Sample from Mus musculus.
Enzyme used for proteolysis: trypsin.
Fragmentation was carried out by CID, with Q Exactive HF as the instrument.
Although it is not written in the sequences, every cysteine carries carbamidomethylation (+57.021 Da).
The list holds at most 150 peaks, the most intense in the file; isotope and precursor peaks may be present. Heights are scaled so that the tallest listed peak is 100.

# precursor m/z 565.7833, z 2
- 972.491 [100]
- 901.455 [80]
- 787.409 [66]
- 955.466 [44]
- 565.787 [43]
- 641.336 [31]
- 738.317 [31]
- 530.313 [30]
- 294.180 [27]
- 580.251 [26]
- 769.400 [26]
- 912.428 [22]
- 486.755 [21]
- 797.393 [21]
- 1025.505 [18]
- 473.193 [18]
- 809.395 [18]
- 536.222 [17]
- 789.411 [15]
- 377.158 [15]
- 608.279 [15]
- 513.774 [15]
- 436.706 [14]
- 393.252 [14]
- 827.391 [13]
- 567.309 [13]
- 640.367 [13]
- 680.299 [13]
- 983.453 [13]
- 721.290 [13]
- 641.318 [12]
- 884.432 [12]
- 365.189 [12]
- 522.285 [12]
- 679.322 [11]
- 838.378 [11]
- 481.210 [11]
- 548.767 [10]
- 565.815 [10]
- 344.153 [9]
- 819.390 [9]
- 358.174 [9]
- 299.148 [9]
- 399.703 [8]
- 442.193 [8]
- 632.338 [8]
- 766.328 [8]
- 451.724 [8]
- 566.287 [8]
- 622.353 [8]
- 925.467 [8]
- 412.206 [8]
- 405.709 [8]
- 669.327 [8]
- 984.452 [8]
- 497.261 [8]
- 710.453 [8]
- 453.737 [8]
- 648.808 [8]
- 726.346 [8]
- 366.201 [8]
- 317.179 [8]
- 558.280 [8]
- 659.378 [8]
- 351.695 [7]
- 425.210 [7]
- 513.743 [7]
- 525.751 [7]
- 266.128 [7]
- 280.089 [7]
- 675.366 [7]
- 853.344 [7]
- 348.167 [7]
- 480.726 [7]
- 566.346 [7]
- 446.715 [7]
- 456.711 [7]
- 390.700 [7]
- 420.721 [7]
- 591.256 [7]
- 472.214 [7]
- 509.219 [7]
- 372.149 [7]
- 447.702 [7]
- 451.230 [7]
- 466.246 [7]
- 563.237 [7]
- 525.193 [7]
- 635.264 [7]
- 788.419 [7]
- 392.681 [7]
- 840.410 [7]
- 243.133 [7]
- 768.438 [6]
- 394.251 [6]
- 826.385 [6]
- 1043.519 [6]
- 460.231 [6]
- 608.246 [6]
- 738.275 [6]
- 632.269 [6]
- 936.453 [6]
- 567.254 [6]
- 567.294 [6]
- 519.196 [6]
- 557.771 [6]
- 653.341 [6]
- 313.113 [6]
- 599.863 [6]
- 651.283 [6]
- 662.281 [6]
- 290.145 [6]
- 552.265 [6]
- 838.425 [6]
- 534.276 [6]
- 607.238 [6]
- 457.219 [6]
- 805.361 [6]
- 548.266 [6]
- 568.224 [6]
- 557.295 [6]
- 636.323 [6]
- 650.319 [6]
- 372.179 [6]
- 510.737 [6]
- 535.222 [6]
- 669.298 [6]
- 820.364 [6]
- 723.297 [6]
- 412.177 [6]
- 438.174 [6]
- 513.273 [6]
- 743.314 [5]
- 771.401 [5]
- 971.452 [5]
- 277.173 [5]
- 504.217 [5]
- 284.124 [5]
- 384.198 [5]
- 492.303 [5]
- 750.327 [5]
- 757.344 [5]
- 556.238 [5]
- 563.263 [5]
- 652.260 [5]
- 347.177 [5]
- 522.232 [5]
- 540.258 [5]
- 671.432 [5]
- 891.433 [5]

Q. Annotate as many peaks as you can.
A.
mz,ion
972.491,y8
901.455,y7
787.409,y6
955.466,y8-NH3
565.787,precursor++
641.336,y5-NH3
738.317,b7
530.313,y4
294.180,y2
769.400,y6-H2O
486.755,y8++
1025.505,y9-H2O
473.193,b5
393.252,y3
721.290,b7-NH3
884.432,y7-NH3
344.153,b4
819.390,b8-H2O
566.287,precursor++ iso1
372.149,int(NEQ)
451.230,y7++
788.419,y6 iso1
1043.519,y9
820.364,b8-NH3
513.273,y4-NH3

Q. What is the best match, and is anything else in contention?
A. SAANEQHVFK - confident

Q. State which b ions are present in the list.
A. b4, b5 and b7.

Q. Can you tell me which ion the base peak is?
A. m/z 972.491 is due to y8, that is, the last 8 residues (ANEQHVFK), charge 1+.

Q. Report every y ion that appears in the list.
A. y2, y3, y4, y6, y7, y8 and y9.

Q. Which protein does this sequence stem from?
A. Pre-mRNA-splicing factor ATP-dependent RNA helicase PRP16 (Dhx38, Q80X98), residues 31 to 40 (shared; other genes: 1).